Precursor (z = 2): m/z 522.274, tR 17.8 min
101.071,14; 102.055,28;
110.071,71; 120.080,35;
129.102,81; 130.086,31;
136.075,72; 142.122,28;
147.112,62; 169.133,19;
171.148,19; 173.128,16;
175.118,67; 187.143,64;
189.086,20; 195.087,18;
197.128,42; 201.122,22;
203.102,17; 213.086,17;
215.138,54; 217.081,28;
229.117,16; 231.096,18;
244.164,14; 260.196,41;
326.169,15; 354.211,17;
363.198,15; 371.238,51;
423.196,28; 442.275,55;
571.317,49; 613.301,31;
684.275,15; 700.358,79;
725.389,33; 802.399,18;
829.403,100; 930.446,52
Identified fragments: 175.12 (y1), 371.24 (y3), 442.28 (y4), 571.32 (y5), 700.36 (y6), 829.40 (y7), 930.45 (y8), 215.14 (b2), 354.21 (y3-NH3), 197.13 (b2-H2O), 326.17 (b3-H2O), 187.14 (a2), 203.10 (internal TE-CO), 213.09 (internal TE-H2O), 231.10 (internal TE), 102.06 (imm E)
Candidate: LTEEEAPVR
Match probability: 99%
Molecular formula: C44H74N12O17
Calculated monoisotopic mass: 1042.5295 Da
Cleavages seen: 7 of 8
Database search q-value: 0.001
Source protein: Sorting nexin-5-like (LOC116303291, A0A6P8IP58)
Position in protein: 132-140
Measured neutral mass: 1042.533 Da
Termini: one end was not made by the enzyme

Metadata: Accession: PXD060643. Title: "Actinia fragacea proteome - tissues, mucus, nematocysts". Sample origin: Actinia fragacea. The sample: extract: SDT buffer protein extract, trypsin digest. The proteins were cleaved with trypsin. Tandem mass spectra were obtained on Q Exactive HF.